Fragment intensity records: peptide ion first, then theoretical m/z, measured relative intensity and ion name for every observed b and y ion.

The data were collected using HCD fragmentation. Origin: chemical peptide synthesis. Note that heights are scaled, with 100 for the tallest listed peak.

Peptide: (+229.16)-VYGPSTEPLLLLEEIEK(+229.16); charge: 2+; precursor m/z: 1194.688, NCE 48
329.24: 100 b1 | 376.28: 33 y1 | 492.30: 43 b2
505.32: 16 y2 | 549.32: 33 b3 | 618.40: 10 y3
646.38: 2 b4 | 733.41: 12 b5 | 747.45: 5 y4
834.46: 8 b6 | 876.49: 3 y5 | 963.50: 20 b7
989.57: 3 y6 | 1060.55: 2 b8 | 1173.64: 5 b9
1286.72: 1 b10

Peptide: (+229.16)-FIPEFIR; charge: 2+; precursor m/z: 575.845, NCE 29
175.12: 82 y1 | 288.20: 5 y2 | 377.24: 48 b1
435.27: 73 y3 | 490.32: 85 b2 | 661.37: 67 y5
716.42: 100 b4 | 774.45: 35 y6 | 863.49: 87 b5
976.57: 48 b6

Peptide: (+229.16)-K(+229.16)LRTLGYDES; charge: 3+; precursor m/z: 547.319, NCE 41
106.05: 55 y1 | 294.22: 9 b1^2 | 350.76: 8 b2^2
428.81: 15 b3^2 | 479.33: 8 b4^2 | 535.88: 8 b5^2
564.39: 51 b6^2 | 587.43: 6 b1 | 645.92: 20 b7^2
703.43: 100 b8^2 | 767.95: 3 b9^2 | 1127.77: 2 b6

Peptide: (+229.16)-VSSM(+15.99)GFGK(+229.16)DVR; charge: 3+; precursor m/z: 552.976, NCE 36
175.12: 13 y1 | 274.19: 100 y2 | 329.24: 7 b1
416.27: 3 b2 | 503.30: 3 b3 | 504.30: 4 y7^2
664.85: 2 y10^2 | 692.37: 22 b9^2 | 707.36: 2 b5
741.90: 1 b10^2

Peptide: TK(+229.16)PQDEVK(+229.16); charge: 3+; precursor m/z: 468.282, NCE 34
376.28: 44 y1 | 459.31: 100 b2 | 464.75: 12 b6^2
472.77: 51 y6^2 | 475.34: 29 y2 | 604.39: 17 y3
719.41: 40 y4 | 847.47: 8 y5

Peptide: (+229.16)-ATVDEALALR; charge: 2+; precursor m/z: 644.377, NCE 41
175.12: 70 y1 | 288.20: 8 y2 | 301.21: 42 b1
359.24: 4 y3 | 402.26: 17 b2 | 501.32: 20 b3
543.36: 38 y5 | 616.35: 67 b4 | 672.40: 78 y6
745.39: 61 b5 | 787.43: 18 y7 | 816.43: 100 b6
886.50: 19 y8 | 929.51: 35 b7 | 987.55: 31 y9
1000.55: 31 b8